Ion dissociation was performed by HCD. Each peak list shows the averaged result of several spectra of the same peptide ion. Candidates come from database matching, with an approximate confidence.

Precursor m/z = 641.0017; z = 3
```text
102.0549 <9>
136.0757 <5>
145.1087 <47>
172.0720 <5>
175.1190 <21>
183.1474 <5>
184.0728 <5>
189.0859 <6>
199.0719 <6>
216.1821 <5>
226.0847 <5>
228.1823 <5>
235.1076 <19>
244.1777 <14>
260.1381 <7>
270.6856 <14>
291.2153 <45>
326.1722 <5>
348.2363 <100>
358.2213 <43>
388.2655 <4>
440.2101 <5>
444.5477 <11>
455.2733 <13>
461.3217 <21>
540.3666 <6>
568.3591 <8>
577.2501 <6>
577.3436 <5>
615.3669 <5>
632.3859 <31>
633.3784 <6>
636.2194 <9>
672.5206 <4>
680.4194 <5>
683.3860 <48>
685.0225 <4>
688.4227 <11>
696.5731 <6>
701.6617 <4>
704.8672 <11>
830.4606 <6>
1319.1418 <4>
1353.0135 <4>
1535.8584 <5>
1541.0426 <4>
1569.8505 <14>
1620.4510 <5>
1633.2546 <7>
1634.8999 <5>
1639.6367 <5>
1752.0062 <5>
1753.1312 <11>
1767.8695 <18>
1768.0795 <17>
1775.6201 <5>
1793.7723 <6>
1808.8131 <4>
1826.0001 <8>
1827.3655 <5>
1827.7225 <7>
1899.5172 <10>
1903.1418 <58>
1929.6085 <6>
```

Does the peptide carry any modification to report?
Yep: an iTRAQ 4-plex tag on the N-terminus and an iTRAQ 4-plex tag on K15.

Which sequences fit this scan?
  (+144.10)-VNPIDFENSEGNLGK(+144.10) 0.99

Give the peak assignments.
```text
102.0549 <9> immonium E
136.0757 <5> none
145.1087 <47> cleaved tag
172.0720 <5> internal GN
175.1190 <21> none
183.1474 <5> none
184.0728 <5> none
189.0859 <6> none
199.0719 <6> none
216.1821 <5> a1
226.0847 <5> none
228.1823 <5> none
235.1076 <19> none
244.1777 <14> b1
260.1381 <7> none
270.6856 <14> none
291.2153 <45> y1
326.1722 <5> internal PID
348.2363 <100> y2
358.2213 <43> b2
388.2655 <4> none
440.2101 <5> internal NPID
444.5477 <11> none
455.2733 <13> b3
461.3217 <21> y3
540.3666 <6> a4
568.3591 <8> b4
577.2501 <6> none
577.3436 <5> none
615.3669 <5> none
632.3859 <31> y5
633.3784 <6> y5+i
636.2194 <9> none
672.5206 <4> none
680.4194 <5> none
683.3860 <48> b5
685.0225 <4> none
688.4227 <11> none
696.5731 <6> none
701.6617 <4> none
704.8672 <11> none
830.4606 <6> b6
1319.1418 <4> none
1353.0135 <4> none
1535.8584 <5> none
1541.0426 <4> none
1569.8505 <14> none
1620.4510 <5> none
1633.2546 <7> none
1634.8999 <5> none
1639.6367 <5> none
1752.0062 <5> none
1753.1312 <11> none
1767.8695 <18> none
1768.0795 <17> none
1775.6201 <5> none
1793.7723 <6> none
1808.8131 <4> none
1826.0001 <8> none
1827.3655 <5> none
1827.7225 <7> none
1899.5172 <10> none
1903.1418 <58> none
1929.6085 <6> none
```

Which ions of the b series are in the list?
b1, b2, b3, b4, b5 and b6.